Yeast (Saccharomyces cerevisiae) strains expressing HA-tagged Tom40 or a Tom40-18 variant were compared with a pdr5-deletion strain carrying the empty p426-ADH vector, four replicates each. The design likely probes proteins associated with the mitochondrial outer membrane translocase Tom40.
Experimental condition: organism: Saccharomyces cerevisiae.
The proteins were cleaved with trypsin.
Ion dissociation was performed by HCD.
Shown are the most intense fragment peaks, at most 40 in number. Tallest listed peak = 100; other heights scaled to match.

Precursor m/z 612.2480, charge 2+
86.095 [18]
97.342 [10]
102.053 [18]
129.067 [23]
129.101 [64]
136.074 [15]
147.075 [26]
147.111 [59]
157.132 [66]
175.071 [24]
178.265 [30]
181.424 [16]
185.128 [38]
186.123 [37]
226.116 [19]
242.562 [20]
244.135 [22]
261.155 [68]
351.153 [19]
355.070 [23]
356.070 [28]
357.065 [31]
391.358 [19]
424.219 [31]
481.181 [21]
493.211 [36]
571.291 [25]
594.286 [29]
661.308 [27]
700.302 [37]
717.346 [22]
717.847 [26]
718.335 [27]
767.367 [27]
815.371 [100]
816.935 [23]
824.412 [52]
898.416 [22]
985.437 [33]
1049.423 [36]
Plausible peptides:
1. SSSM(ox)DEFYNK (high)
Chemical formula: C51H74N12O21S
Monoisotopic mass: 1222.4812 Da
Matched intensity: 35%
Bonds covered: 6 of 9
Assigned peaks:
86.095 [18] (?)
97.342 [10] (?)
102.053 [18] (?)
129.067 [23] (?)
129.101 [64] (y(1)-H2O)
136.074 [15] (imm Y)
147.075 [26] (a(2))
147.111 [59] (y(1))
157.132 [66] (?)
175.071 [24] (b(2))
178.265 [30] (?)
181.424 [16] (?)
185.128 [38] (?)
186.123 [37] (?)
226.116 [19] (?)
242.562 [20] (?)
244.135 [22] (?)
261.155 [68] (y(2))
351.153 [19] (?)
355.070 [23] (?)
356.070 [28] (?)
357.065 [31] (?)
391.358 [19] (?)
424.219 [31] (y(3))
481.181 [21] (?)
493.211 [36] (?)
571.291 [25] (y(4))
594.286 [29] (?)
661.308 [27] (?)
700.302 [37] (?)
717.346 [22] (?)
717.847 [26] (?)
718.335 [27] (?)
767.367 [27] (?)
815.371 [100] (y(6))
816.935 [23] (?)
824.412 [52] (?)
898.416 [22] (?)
985.437 [33] (?)
1049.423 [36] (y(8))